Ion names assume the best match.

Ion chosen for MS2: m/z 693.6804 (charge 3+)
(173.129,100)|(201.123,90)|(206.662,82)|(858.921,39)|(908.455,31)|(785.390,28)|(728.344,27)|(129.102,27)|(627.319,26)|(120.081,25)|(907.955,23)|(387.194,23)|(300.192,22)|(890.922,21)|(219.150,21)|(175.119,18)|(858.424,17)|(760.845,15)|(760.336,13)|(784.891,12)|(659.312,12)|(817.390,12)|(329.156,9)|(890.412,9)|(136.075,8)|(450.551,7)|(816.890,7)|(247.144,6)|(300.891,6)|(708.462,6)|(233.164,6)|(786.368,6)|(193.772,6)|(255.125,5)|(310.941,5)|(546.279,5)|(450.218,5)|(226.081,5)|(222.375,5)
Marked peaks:
- imm. F, 120.081
- imm. Y, 136.075
- a2, 173.129
- y1, 175.119
- b2, 201.123
- b3, 300.192
- y10-CH4SO^2, 627.319
- y10^2, 659.312
- y12-CH4SO^2, 728.344
- y12^2, 760.336
- y13-CH4SO^2, 784.891
- y13^2, 816.890
- y13^2 13C, 817.390
- y14-CH4SO^2, 858.424
- y14^2, 890.412
Interpretation: TVVFISDYSM[Oxidation]TRPEVYR
P(correct): 90%
Not ruled out: n/a
Mods: oxidation on M10
Monoisotopic mass: 2078.0143 Da
Mass error: +2.4 ppm
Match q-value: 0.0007
Protein match: PUA domain-containing protein (PF0071, Q8U4L1)
Location: 250-266
Species: Pyrococcus furiosus

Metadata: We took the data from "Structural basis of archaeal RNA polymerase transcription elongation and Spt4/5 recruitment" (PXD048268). The sample is from Pyrococcus furiosus. Experimental condition: strain: HisOnly; material: His-tag affinity eluate from cell lysate; genotype: plasmid expressing 6xHis-tag only; treatment: pulldown bait: His-tag only (control); time: 12 hours growth; medium: half-strength SME with yeast extract, peptone, pyruvate; setting: 95 °C, anaerobic. For digestion, trypsin was used. Measured on Q Exactive HF.